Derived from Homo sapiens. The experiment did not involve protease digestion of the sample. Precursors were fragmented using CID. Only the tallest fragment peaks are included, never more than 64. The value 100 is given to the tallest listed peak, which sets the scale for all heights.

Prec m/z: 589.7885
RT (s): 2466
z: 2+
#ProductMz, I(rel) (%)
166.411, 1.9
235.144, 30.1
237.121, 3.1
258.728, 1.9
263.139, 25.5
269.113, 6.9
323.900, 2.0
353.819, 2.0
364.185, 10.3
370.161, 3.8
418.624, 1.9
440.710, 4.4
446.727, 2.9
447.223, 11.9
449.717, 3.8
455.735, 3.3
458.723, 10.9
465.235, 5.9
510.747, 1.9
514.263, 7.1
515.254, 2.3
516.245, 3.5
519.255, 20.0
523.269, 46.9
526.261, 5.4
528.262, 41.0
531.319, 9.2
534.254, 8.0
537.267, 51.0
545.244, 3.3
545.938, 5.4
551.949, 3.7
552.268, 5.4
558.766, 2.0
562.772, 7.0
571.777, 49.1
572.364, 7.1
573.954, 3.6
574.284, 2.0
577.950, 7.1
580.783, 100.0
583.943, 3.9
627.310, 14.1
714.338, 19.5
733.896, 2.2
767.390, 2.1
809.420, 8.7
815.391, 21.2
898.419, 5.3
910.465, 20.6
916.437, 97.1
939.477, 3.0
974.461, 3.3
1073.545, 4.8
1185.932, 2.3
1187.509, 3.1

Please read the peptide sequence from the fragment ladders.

Precursor at m/z 589.7885 and 2+, hence neutral mass 1177.562 Da.

Here is the y series, read from the C-terminus and starting from water plus a proton (19.018):
y2 269.113: +250.095 = perhaps C + F, or S + Y (order unknown)
y3 370.161: +101.048 = T
y4 526.261: +156.100 = R
y5 627.310: +101.049 = T
y6 714.338: +87.028 = S
y7 815.391: +101.053 = T
y8 916.437: +101.046 = T
From: last y ion; to: whole peptide (MH+); difference: 262.13 = perhaps V + Y (order unknown)

b ions read from the N-terminal end; the starting point is a proton (1.007):
b2 263.139: +262.132 = perhaps V + Y (order unknown)
b3 364.185: +101.046 = T
b4 465.235: +101.050 = T
b5 552.268: +87.033 = S
b7 809.420: +257.152 = perhaps E + K, or R + T (order unknown)
b8 910.465: +101.045 = T
End of the b ladder to MH+ - H2O: 250.09 = perhaps C + F, or S + Y (order unknown)

Result: [262.132]TTSTRT[250.095], incomplete where a mass is shown.

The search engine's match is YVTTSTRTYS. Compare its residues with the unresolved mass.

262.132 = YV (calculated 262.132)
250.095 = YS (calculated 250.095)
Its calculated mass is 1177.562 Da, and the precursor gives 1177.562.

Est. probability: 0.99
Ion assignments:
y_2: 269.113
y_3: 370.161
y_4: 526.261
y_5: 627.310
y_6: 714.338
y_7: 815.391
y_8: 916.437
y_8(2+): 458.723
b_2: 263.139
b_3: 364.185
b_4: 465.235
b_5: 552.268
b_7: 809.420
b_8: 910.465
b_8(2+): 455.735
b_9(2+): 537.267
y_8-18: 898.419
y_8-18(2+): 449.717
b_4-18: 447.223
b_5-18: 534.254
b_8-18(2+): 446.727
b_9-18(2+): 528.262
a_2: 235.144
precursor-18(2+): 580.783